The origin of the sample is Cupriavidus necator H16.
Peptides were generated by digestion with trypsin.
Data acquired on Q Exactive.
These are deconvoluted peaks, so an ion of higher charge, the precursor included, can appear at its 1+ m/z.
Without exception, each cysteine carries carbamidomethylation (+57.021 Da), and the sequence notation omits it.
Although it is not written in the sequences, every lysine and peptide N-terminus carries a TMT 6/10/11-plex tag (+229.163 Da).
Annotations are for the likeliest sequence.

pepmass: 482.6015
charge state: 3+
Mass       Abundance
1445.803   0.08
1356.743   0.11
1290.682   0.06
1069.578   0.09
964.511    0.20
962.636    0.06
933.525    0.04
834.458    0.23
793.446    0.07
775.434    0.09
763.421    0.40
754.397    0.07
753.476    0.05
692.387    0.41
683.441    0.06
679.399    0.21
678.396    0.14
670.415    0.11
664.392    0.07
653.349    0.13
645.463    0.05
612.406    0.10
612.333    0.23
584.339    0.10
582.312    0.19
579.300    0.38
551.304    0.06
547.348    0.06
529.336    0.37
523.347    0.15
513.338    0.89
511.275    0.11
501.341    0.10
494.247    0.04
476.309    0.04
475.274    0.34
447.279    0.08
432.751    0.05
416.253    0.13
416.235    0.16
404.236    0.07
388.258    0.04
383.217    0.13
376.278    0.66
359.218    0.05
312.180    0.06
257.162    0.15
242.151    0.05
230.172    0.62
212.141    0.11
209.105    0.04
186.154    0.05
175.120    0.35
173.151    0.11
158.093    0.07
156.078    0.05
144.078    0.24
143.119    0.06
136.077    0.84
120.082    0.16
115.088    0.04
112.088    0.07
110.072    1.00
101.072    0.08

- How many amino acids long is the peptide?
  Its length is 10 residues.

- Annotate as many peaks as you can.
  175.120: y1 | 312.180: y2 | 383.217: y3 | 511.275: y4 | 582.312: y5 | 653.349: y6 | 754.397: y7 | 416.253: b1 | 529.336: b2 | 793.446: b4 | 158.093: y1-NH3 | 494.247: y4-NH3 | 775.434: b4-H2O | 388.258: a1 | 501.341: a2 | 101.072: immonium Q | 110.072: immonium H | 112.088: immonium R-NH3 | 136.077: immonium Y | 230.172: whole tag

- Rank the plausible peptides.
  WLYTAAQAHR 99%

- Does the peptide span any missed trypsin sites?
  None.

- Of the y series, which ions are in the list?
  y1, y2, y3, y4, y5, y6 and y7.